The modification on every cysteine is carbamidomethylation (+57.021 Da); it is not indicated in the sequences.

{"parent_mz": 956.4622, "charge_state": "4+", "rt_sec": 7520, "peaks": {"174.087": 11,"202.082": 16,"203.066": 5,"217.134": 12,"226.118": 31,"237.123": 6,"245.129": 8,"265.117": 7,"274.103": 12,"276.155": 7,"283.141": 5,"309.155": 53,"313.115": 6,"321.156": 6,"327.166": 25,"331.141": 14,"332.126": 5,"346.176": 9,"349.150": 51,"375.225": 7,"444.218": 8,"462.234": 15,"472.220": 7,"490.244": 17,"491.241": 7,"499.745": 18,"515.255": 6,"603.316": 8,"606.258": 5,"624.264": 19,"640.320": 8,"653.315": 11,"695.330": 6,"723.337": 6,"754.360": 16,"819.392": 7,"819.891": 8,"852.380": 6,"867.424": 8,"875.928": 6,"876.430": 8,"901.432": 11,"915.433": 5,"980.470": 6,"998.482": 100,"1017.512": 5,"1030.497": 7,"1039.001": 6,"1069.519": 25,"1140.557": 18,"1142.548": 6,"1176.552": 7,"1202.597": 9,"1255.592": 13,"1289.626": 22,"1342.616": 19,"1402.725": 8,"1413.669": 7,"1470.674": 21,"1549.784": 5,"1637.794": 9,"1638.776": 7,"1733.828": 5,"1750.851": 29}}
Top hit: NSFLSGQYTIHQNFLPQTYLGASDAAPFTYDVEK
Estimated confidence: high
Runners-up: none found
PTMs: none; Chemical formula: C175H252N42O55; Theoretical neutral mass: 3821.8213 Da; Error: -0.4 ppm; Share of listed intensity explained: 79%; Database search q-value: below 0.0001; Protein's organism: Ruegeria pomeroyi; Precursor neutral mass: 3821.820 Da; Residues the ladder does not order: N1-S2, S5-Q7, Y8-F14, P16-T18, Y19-L20, E33-K34
Fragment ions:
mz,ion
174.087,a2
202.082,b2
203.066,int SD
217.134,int PF-CO
226.118,int PQ
237.123,int YT-CO
245.129,int PF
265.117,int YT
274.103,int ASD
276.155,y2
321.156,a3
327.166,y5++
331.141,b3-H2O
332.126,b3-NH3
346.176,int PFT
349.150,b3
375.225,y3
444.218,b4-H2O
462.234,b4
490.244,y4
499.745,y8++
603.316,int PQTYL
624.264,int PFTYD
653.315,y5
723.337,int PFTYDV
754.360,y6
819.392,b14++
819.891,b14++ iso1
867.424,b15-NH3++
875.928,b15++
876.430,b15++ iso1
901.432,y7
915.433,y17-H2O++
980.470,y8-H2O
998.482,y8
1030.497,y27+++
1039.001,b18++
1069.519,y9
1140.557,y10
1255.592,y11
1342.616,y12
1413.669,y13
1470.674,y14
1637.794,b14
1733.828,b15-NH3
1750.851,b15

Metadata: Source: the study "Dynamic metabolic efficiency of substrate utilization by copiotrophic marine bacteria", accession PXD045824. Species in the dataset: Alteromonas macleodii and Ruegeria pomeroyi DSS-3. Sample conditions: strain: DSS-3; material: cells; medium: acetate. The sample was digested using trypsin. The data come from Orbitrap Fusion.